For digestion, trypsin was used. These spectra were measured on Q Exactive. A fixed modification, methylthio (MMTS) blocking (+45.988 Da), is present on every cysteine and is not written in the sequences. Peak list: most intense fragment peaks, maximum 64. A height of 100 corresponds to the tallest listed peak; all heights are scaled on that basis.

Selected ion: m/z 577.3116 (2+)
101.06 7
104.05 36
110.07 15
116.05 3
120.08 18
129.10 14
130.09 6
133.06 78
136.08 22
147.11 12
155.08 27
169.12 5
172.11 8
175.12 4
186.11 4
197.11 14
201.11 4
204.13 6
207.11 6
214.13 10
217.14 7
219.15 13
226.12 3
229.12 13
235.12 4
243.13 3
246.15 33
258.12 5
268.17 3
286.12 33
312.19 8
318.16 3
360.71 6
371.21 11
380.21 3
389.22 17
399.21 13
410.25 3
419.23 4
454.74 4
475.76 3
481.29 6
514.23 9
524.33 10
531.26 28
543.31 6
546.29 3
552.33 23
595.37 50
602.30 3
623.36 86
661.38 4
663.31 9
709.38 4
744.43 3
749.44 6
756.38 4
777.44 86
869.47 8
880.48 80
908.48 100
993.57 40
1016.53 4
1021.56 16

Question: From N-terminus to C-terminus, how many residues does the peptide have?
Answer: It has 12 residues.

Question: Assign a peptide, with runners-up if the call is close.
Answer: GRPVAAAPGMLN
Reliability: very high

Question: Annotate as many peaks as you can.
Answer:
imm(M)	104.05
y1	133.06
int. PG	155.08
b2	214.13
int. APG	226.12
y2-NH3	229.12
y2	246.15
int. PVA	268.17
int. PGM	286.12
b7 2+	312.19
b8 2+	360.71
b9 2+	389.22
int. PGML	399.21
b4	410.25
b10 2+	454.74
b5	481.29
y5-NH3	514.23
a6	524.33
y5	531.26
b6	552.33
a7	595.37
y6	602.30
b7	623.36
a9	749.44
b9	777.44
a10	880.48
b10	908.48
a11	993.57
b11	1021.56

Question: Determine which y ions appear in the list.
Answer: y1, y2, y5 and y6.